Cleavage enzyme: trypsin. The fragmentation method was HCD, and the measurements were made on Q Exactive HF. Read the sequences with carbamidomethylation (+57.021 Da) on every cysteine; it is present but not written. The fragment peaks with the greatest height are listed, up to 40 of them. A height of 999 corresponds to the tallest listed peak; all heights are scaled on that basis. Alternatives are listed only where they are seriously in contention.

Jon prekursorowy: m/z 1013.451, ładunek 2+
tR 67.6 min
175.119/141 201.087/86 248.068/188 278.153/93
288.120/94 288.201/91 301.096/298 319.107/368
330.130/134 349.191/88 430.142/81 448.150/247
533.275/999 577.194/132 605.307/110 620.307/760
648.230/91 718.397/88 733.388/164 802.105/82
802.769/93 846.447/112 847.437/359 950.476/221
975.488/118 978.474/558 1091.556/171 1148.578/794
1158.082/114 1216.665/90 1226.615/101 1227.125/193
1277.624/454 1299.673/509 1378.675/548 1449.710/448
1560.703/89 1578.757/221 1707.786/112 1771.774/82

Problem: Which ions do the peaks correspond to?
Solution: 201.087 is internal AE, 248.068 is b2+, 278.153 is y2+, 288.120 is internal SAE, 301.096 is b3-H2O+, 319.107 is b3+, 330.130 is internal AEE, 349.191 is y3+, 430.142 is b4-H2O+, 448.150 is b4+, 533.275 is y5+, 577.194 is b5+, 620.307 is y6+, 648.230 is b6+, 733.388 is y7+, 847.437 is y8+, 978.474 is y9+, 1091.556 is y10+, 1148.578 is y11+, 1277.624 is y12+, 1378.675 is y13+, 1449.710 is y14+, 1578.757 is y15+, 1707.786 is y16+

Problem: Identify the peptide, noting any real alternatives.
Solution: CSAEEATEGLMNLSPSAMK
P(correct): 99%

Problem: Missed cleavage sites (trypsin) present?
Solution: None.

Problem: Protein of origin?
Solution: Phosphorylase b kinase regulatory subunit alpha, skeletal muscle isoform (Phka1, P18826), residues 938 to 956.

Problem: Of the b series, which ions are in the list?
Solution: b2, b3, b4, b5 and b6.

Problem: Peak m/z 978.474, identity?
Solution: Peak m/z 978.474 -> y9+: the last 9 residues (MNLSPSAMK), charge 1+.